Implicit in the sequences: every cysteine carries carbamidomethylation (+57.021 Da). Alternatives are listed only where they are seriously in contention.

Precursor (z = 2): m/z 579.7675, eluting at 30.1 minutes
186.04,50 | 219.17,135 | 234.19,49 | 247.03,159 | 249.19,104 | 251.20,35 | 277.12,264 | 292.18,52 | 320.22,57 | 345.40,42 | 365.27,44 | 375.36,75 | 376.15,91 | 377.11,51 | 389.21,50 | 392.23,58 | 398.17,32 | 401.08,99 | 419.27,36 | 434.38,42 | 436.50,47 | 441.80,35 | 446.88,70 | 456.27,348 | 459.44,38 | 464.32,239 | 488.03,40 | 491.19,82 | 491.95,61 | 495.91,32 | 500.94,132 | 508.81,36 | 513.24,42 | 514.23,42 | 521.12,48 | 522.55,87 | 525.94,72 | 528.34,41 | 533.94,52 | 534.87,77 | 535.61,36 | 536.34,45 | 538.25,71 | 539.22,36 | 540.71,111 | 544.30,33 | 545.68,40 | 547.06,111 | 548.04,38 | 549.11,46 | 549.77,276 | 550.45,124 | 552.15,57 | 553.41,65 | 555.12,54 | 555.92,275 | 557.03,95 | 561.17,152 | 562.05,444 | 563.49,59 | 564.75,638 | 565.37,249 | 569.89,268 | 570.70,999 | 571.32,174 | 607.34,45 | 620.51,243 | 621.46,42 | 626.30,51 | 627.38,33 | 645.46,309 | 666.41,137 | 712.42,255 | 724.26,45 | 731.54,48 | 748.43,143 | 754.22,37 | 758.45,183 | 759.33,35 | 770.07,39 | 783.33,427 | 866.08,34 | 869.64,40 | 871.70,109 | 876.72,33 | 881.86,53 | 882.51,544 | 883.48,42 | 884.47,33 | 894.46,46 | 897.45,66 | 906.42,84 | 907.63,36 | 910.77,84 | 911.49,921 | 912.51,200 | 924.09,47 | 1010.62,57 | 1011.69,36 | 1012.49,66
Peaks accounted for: a2 249.19, b2 277.12, b3 376.15, y3 389.21, parent-H2O++ 570.70, b5 607.34, y5 712.42, y6 783.33, y7 882.51, y7 M+1 883.48, b8 1012.49
Candidates, best first:
#1 FEVACYQNK | 0.99
Chemical formula: C51H75N13O16S; Theoretical neutral mass: 1157.5175 Da; Error: +2.5 ppm; Share of listed intensity explained: 24%; Bond coverage: 6 of 8; Protein: Ribosome maturation protein SDO1 (SDO1, Q07953); Organism: Saccharomyces cerevisiae; Residues the ladder does not order: F1-E2, Q7-N8

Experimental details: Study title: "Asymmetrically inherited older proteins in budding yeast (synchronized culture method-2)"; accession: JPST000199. Taxon: Saccharomyces cerevisiae. Experimental condition: run type: fraction series; material: daughter cells; time: one synchronized cell cycle from virgin G1 cells; fraction: 10. Digested with trypsin. The spectra were recorded on LTQ Orbitrap. Fragment m/z values are accurate only to about 0.5.